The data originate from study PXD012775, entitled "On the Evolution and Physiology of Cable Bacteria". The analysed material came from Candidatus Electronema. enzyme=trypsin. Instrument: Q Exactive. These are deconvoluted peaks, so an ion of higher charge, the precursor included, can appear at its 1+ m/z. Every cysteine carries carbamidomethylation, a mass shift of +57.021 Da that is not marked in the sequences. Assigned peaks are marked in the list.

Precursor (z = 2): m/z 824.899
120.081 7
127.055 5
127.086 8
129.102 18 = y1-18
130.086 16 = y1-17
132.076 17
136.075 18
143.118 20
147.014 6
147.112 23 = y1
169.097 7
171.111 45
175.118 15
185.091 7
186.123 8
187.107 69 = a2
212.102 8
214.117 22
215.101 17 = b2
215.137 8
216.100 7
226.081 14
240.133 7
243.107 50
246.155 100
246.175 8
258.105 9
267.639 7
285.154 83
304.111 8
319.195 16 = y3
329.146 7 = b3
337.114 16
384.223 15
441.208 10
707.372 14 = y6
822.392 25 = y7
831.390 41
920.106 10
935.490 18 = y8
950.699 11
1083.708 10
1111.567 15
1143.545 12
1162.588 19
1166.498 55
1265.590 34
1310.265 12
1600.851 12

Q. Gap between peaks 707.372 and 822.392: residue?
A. Difference 115.020, in line with aspartate (D) (residue mass 115.027).

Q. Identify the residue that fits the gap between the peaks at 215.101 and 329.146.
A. Observed difference: 114.045. Matching residue: asparagine (N). Residue mass: 114.043.

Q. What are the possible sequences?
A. DVNQQELDM[Oxidation]LQTAK
Estimated probability: 99%
Alternatives: nothing close

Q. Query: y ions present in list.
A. y1, y3, y6, y7 and y8.

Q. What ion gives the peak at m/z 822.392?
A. The signal at m/z 822.392 is annotated y7: the last 7 residues (DMLQTAK), charge 1+.

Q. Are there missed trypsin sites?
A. None were missed.